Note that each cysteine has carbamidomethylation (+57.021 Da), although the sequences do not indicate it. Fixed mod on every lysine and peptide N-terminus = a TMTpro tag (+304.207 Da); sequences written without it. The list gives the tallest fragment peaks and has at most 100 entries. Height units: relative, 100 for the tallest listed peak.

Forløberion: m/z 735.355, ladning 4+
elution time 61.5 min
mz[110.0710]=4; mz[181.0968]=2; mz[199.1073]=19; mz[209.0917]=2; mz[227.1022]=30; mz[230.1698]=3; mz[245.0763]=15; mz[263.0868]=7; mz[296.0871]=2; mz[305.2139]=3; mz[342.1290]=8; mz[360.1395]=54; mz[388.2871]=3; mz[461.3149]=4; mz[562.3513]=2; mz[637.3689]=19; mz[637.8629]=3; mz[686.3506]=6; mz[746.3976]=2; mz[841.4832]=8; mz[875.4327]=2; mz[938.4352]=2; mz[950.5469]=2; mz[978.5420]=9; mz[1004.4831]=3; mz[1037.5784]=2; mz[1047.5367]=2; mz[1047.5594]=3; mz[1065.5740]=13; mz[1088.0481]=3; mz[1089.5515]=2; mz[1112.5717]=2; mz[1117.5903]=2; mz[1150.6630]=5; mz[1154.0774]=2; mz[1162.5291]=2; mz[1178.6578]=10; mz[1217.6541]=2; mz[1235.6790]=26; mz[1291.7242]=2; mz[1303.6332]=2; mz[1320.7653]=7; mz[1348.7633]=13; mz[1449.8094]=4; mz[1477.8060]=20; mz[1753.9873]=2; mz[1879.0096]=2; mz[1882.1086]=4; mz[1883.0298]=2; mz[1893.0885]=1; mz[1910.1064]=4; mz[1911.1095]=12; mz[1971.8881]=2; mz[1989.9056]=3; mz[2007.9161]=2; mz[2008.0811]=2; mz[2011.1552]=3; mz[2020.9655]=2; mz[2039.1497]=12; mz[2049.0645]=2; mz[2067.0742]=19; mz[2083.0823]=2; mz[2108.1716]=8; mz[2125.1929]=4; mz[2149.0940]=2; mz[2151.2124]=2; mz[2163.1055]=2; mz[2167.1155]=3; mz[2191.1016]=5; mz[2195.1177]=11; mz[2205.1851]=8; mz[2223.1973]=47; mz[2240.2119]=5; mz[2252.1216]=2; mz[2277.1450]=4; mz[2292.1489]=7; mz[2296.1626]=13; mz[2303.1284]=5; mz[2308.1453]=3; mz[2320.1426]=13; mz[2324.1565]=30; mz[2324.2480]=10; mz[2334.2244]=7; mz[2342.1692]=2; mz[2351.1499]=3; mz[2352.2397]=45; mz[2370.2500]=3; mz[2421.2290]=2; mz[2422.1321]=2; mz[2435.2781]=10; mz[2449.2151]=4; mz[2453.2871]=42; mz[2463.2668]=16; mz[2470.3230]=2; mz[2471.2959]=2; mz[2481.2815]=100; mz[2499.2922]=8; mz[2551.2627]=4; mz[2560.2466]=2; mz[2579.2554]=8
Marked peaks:
2481.2815,b17-H3PO4
360.1395,y3
2223.1973,b15-H3PO4
2352.2397,b16-H3PO4
227.1022,int(PE)
1235.6790,b9
1477.8060,b11
199.1073,int(PE-CO)
637.3689,b12³⁺
245.0763,y2-H2O
1065.5740,b7
1348.7633,b10
2039.1497,b13
1178.6578,b8
978.5420,b6
841.4832,b5
2579.2554,b17
342.1290,y3-H2O
2108.1716,b14-H3PO4
1320.7653,a10
263.0868,y2
1150.6630,a8
1882.1086,a12
110.0710,imm. H
461.3149,b1
1449.8094,a11
2551.2627,a17
1910.1064,b12
2011.1552,a13
305.2139,intact tag
1047.5594,b7-H2O
950.5469,a6
1037.5784,a7
562.3513,int(EK)
209.0917,int(PE-H2O)
1893.0885,b12-NH3
Peptide call: RPGPEHSLGLEKES(ph)DEEPED, very strong, 99%
Mods: phosphorylation on S14
Formula: C109[13C]14H195N28[15N]4O48P
Calculated mass: 2937.3890 Da
Organism: Rattus norvegicus
Observed mass: 2937.391 Da
Stretches of unproven order: P2-E5, S14-E17, E19-D20

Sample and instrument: Sampled organism(s): Rattus norvegicus. Sample conditions: material: hippocampus; time: aged (70 weeks old at start); extract: phosphopeptide enrichment; tmt mix: ethanol gavage and water gavage rats; fraction: 4. Proteolytic enzyme: trypsin. MS/MS acquired on Q Exactive HF.